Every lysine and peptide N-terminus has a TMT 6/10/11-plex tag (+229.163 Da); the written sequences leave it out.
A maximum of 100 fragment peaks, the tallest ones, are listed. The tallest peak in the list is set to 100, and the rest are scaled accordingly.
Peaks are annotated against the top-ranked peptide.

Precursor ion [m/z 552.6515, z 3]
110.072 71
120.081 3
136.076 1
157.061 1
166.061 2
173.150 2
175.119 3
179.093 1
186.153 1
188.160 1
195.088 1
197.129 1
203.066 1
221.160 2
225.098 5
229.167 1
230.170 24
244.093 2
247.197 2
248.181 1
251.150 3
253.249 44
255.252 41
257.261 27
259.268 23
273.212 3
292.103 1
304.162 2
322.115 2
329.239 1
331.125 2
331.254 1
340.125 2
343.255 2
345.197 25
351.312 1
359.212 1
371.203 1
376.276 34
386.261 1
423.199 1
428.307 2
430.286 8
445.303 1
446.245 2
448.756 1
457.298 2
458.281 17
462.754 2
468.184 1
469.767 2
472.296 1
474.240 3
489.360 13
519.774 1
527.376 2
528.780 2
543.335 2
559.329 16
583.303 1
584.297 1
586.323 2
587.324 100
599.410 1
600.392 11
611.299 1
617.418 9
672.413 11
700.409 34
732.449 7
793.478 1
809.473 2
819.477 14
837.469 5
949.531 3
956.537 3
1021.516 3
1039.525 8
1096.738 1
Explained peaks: 376.276 (y1+), 489.360 (y2+), 617.418 (y3+), 732.449 (y4+), 819.477 (y5+), 956.537 (y6+), 345.197 (b1+), 458.281 (b2+), 587.324 (b3+), 700.409 (b4+), 837.469 (b5+), 462.754 (b6++), 1039.525 (b7+), 584.297 (b8++), 599.410 (y3-H2O+), 600.392 (y3-NH3+), 469.767 (y6-H2O++), 1021.516 (b7-H2O+), 430.286 (a2+), 559.329 (a3+), 672.413 (a4+), 809.473 (a5+), 203.066 (internal SD), 225.098 (internal HS), 244.093 (internal DQ), 251.150 (internal IH), 322.115 (internal HSD-H2O), 331.125 (internal SDQ), 340.125 (internal HSD), 468.184 (internal HSDQ), 110.072 (immonium H), 230.170 (whole tag)
Possible identities:
1. DIEIHSDQIK | 99%
PTMs: only the fixed ones
Matched intensity: 68%
Backbone bonds with an ion: 9 of 9
Source protein: ATP-dependent Clp protease proteolytic subunit (KIW84_074036, A0A9D4VRN1)
Order not shown by the fragments: none

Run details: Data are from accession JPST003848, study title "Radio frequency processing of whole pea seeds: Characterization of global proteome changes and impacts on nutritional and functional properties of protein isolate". organism=Lathyrus oleraceus subsp. oleraceus. Recorded for this sample: material: seed protein isolate. Digestion protease: trypsin. The instrument in this experiment was Q Exactive.